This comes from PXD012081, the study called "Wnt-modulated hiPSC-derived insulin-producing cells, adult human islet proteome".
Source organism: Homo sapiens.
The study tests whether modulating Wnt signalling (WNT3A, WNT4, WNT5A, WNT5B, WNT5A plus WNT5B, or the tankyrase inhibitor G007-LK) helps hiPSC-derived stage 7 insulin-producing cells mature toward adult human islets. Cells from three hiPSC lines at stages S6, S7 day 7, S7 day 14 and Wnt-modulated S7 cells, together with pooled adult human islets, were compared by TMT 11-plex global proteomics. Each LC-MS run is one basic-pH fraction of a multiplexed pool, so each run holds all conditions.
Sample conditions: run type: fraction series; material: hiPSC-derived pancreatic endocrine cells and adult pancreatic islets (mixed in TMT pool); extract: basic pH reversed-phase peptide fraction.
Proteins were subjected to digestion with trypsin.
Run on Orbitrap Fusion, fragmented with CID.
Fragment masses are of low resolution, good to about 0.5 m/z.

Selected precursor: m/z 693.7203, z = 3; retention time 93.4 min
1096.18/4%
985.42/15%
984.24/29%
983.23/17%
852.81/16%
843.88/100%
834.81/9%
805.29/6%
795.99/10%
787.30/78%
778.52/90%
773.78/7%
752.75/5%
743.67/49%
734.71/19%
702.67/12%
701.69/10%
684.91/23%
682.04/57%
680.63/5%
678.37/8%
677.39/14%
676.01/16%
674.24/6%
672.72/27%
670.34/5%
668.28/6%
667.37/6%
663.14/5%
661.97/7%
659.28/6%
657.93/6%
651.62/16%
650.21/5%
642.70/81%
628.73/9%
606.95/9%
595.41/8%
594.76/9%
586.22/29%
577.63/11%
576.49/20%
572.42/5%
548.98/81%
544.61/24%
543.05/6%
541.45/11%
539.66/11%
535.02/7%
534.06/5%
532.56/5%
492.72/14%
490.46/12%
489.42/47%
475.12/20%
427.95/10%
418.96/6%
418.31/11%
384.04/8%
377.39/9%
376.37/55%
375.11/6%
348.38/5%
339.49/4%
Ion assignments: y_1 +K[+229.1629] (376.37); y_2 +L (489.42); y_3 +S (576.49); y_4 +T (677.39); y_5 +T (778.52); y_8++ +ATI (532.56); b_10++ (544.61); b_11++ +T (594.76); b_12++ +I (651.62); b_15++ +TTS (795.99); b_12-H2O++ (642.70); b_14-H2O++ (743.67); b_16++ or y_16-NH3++ (852.81); y_1 isotope (377.39); y_2 isotope (490.46); y_4 isotope (678.37)
Peptide: [+229.1629]-EAGFGGGPNATITTSLK[+229.1629] (fairly confident, 90%)
Molecular formula: C86[13C]8H153N21[15N]2O29 | Share of listed intensity explained: 38% | Backbone bonds with an ion: 8 of 16 | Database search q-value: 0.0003 | Protein match: Major centromere autoantigen B (CENPB, P07199) | Residues: 386-402 | Organism: Homo sapiens | Observed mass: 2078.139 Da | Stretches of unproven order: E1-N9